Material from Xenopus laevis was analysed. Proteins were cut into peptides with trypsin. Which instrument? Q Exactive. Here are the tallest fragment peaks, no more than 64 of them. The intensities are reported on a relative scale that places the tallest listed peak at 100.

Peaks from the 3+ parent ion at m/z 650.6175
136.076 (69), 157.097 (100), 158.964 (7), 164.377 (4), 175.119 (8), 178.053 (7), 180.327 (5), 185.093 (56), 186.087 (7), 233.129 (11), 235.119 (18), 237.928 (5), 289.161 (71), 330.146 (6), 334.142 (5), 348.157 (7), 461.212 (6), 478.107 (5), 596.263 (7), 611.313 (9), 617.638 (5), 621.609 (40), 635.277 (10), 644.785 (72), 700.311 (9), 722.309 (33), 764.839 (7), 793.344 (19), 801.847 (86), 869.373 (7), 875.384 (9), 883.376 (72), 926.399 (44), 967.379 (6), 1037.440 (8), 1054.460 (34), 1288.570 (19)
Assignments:
* 175.12 = y1 +R
* 289.16 = y2 +N
* 461.21 = y4 +GD
* 635.28 = y6 +SS
* 722.31 = y7 +S
* 869.37 = y8 +F
* 926.40 = y9 +G
* 1054.46 = y10 +Q
* 596.26 = y11²⁺ +H
* 1288.57 = y12 +P
* 644.79 = y12²⁺
* 801.85 = y15²⁺ +GQE
* 883.38 = y16²⁺ +Y
* 621.61 = y17³⁺ +P
* 185.09 = b2 +SP
* 348.16 = b3 +Y
* 1037.44 = y10-NH3
* 700.31 = y13-H2O²⁺
* 793.34 = y15-NH3²⁺
* 330.15 = b3-H2O
* 157.10 = a2
* 186.09 = internal-GQ
* 235.12 = internal-PH
* 136.08 = imm. Y
Likeliest peptide: SPYGQEPHQGFSSSGDNR
Confidence: confident
PTMs: none
Formula: C81H116N26O31
Precursor mass error: +0.4 ppm
Share of listed intensity explained: 91%
Bonds covered: 13 of 17
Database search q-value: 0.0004
Stretches of unproven order: G4-E6, G15-D16